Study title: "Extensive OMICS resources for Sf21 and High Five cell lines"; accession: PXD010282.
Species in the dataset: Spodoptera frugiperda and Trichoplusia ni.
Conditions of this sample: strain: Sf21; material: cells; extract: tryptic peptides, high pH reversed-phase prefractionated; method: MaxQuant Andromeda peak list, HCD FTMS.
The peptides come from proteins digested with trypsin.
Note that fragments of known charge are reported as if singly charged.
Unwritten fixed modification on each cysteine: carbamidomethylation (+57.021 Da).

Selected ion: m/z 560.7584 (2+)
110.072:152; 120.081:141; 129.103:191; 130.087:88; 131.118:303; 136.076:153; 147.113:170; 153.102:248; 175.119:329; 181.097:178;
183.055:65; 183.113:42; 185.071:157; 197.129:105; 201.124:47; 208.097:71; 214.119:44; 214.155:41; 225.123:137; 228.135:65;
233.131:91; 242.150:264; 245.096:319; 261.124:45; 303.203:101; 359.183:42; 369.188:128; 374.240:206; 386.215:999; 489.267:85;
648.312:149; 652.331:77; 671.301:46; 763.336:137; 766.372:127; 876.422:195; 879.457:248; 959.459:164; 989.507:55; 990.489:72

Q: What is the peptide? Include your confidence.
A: PM[Oxidation]LDFDPNR
P(correct): 95%

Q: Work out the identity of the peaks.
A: 175.119 y(1) | 386.215 y(3) | 648.312 y(5) | 763.336 y(6) | 876.422 y(7) | 245.096 b(2) | 369.188 y(3)-NH3 | 959.459 y(8)-CH4SO | 181.097 b(2)-CH4SO | 671.301 b(6)-CH4SO | 120.081 Imm-F

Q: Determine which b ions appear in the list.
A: b2.

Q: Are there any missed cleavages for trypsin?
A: None present.